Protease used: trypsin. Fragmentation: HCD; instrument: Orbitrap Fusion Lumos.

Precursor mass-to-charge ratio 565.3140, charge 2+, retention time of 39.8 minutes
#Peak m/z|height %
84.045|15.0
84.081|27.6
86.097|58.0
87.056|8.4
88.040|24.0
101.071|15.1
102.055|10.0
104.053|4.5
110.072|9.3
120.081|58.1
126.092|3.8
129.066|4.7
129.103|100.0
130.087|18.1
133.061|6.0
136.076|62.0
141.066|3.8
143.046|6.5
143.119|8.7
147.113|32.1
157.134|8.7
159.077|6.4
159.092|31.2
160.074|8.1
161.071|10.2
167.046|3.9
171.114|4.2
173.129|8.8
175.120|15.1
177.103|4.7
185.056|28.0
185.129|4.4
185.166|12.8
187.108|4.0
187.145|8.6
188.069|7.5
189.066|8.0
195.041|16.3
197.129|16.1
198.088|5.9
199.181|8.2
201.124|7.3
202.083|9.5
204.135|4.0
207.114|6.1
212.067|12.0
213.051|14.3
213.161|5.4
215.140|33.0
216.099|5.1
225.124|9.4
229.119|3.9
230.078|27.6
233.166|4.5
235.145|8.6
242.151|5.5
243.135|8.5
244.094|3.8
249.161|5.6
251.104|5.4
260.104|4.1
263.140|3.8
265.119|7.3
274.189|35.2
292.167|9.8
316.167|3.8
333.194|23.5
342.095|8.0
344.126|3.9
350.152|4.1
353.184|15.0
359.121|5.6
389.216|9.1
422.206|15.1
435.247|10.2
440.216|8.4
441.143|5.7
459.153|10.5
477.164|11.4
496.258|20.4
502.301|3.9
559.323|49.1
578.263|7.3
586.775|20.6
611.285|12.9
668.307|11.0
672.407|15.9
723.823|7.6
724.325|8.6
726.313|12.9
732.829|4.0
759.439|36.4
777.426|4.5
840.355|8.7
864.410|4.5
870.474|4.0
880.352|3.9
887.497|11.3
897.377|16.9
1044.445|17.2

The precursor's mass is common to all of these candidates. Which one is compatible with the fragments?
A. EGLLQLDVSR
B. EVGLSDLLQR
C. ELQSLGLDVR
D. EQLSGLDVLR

ELQSLGLDVR (C). Matched b and y ions stand at 1 for A, 2 for B, 9 for C and 4 for D.

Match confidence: 99%
Peak annotations:
- 84.045: imm(E-18)
- 86.097: imm(L/I)
- 88.040: imm(D)
- 101.071: imm(Q)
- 102.055: a1
- 175.120: y1
- 215.140: a2
- 225.124: b2-18
- 243.135: b2
- 274.189: y2
- 353.184: b3-18
- 389.216: y3
- 435.247: y8-18^2+
- 440.216: b4-18
- 502.301: y4
- 559.323: y5
- 672.407: y6
- 759.439: y7
- 870.474: y8-17
- 887.497: y8